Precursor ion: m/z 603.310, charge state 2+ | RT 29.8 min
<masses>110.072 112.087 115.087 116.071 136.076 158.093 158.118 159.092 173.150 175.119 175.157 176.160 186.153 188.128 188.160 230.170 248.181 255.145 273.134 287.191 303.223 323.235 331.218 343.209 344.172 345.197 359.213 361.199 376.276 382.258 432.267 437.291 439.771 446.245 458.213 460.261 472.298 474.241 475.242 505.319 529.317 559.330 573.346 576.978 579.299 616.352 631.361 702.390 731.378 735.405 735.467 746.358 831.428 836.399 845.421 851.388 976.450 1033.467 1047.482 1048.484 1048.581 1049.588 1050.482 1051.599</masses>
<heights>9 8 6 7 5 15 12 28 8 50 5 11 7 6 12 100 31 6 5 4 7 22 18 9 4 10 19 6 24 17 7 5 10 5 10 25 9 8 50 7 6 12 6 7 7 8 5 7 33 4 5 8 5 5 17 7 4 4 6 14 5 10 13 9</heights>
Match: [TMT6plex]-TEVGDNWR (0.99)
Mods: a TMT 6/10/11-plex tag on the N-terminus | Chemical formula: C49[13C]4H81N14[15N]O17 | Monoisotopic mass: 1204.6039 Da | Matched intensity: 50% | Cleavages seen: 7 of 7 | From protein: Protein Hook homolog 3 (Hook3, Q8BUK6) | Neutral mass: 1204.605 Da | Stretches of unproven order: none
Fragment assignments:
112.087	R-NH3 immonium
158.093	y_1-NH3
159.092	W immonium
175.119	y_1
230.170	whole tag
303.223	a_1
331.218	b_1
344.172	y_2-NH3
361.199	y_2
432.267	a_2
458.213	y_3-NH3
460.261	b_2
475.242	y_3
559.330	b_3
616.352	b_4
731.378	b_5
746.358	y_6
845.421	b_6

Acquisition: Source organism: Mus musculus. Sample details: strain: C57BL/6 background; material: tibialis anterior muscle; health: mixed: healthy and Duchenne muscular dystrophy models; time: 16 weeks of age; multiplexed genotypes: wild type, mdx, mdx52 (3 mice each); fraction: IEF fraction 34. enzyme=trypsin. MS/MS on Q Exactive, fragmentation by HCD.